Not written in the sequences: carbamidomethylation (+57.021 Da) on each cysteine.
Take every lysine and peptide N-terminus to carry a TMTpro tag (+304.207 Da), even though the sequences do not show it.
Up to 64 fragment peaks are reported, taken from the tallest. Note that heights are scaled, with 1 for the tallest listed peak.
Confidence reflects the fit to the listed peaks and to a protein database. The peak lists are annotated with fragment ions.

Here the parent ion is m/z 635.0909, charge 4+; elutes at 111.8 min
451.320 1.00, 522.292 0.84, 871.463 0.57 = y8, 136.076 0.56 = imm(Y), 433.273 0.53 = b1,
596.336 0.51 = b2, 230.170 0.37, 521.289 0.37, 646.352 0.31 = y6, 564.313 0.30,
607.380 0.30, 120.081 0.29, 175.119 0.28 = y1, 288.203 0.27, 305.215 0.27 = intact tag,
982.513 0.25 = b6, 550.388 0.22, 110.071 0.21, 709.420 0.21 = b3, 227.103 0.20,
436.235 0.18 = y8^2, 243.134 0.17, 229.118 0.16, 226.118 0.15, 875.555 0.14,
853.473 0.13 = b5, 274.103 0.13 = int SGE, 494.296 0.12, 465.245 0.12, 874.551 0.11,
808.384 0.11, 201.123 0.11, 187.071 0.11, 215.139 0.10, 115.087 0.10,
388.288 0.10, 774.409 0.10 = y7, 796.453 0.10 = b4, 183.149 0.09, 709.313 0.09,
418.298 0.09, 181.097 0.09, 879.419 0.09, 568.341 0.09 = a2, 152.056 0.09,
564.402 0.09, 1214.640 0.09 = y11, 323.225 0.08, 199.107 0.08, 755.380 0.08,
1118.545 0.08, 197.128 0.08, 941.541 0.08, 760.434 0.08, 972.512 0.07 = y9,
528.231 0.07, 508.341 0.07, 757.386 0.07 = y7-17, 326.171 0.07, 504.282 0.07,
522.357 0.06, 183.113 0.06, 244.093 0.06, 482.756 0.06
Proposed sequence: QYLSGELEVELTPQGTLAER - 0.99
Modified residues: only the fixed ones
Explained intensity: 37%
Bond coverage: 12 of 19
Protein's organism: Homo sapiens
Measured neutral mass: 2536.334 Da

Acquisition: The sample was sourced from Homo sapiens. The digesting enzyme was trypsin. Which instrument and fragmentation? Orbitrap Exploris 480 and HCD.